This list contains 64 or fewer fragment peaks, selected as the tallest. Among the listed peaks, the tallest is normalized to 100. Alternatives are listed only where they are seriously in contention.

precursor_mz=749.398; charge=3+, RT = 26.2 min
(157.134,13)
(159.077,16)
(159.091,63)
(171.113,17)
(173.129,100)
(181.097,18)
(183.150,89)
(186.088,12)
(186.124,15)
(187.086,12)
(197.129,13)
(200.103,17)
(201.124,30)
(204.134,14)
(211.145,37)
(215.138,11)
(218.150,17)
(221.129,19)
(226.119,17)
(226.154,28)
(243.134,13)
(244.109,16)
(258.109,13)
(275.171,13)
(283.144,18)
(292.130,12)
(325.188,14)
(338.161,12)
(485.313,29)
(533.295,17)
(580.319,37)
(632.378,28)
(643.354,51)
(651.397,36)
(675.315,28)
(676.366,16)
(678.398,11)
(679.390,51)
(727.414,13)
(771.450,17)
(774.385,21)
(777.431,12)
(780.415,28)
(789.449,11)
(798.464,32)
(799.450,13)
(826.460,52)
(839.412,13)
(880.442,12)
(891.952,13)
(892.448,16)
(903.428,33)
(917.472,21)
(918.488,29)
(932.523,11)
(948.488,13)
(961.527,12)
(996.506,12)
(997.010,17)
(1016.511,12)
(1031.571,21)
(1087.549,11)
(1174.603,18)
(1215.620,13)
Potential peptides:
1. REELM(ox)VEIAQLELTGKDGAK, very strong, 99%
Chemical formula: C95H164N26O34S | Share of listed intensity explained: 22% | Protein: Pyruvate, phosphate dikinase (ppdK, A0A0K2GF53) | Species: Nitrospira moscoviensis | Order not shown by the fragments: R1-M5, T14-D17, A19-K20
Marked peaks: 201.124 (y2-NH3) | 218.150 (y2) | 275.171 (y3) | 338.161 (b5 2+) | 580.319 (y11 2+) | 675.315 (b5) | 676.366 (y7) | 774.385 (b6) | 777.431 (y15-H2O 2+) | 789.449 (y8) | 903.428 (b7) | 918.488 (y9) | 1016.511 (b8) | 1031.571 (y10) | 1087.549 (b9) | 1215.620 (b10)

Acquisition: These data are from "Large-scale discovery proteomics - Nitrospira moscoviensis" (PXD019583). The sample comes from Nitrospira moscoviensis. Sample details: strain: M-1; genome: NZ_CP011801.1; material: cells; medium: NOB mineral salts medium with nitrite; setting: membrane bioreactor, steady state; extract: membrane protein fraction (DDM solubilised). The enzyme used for digestion was trypsin. The mass spectrometer used for acquisition was Q Exactive.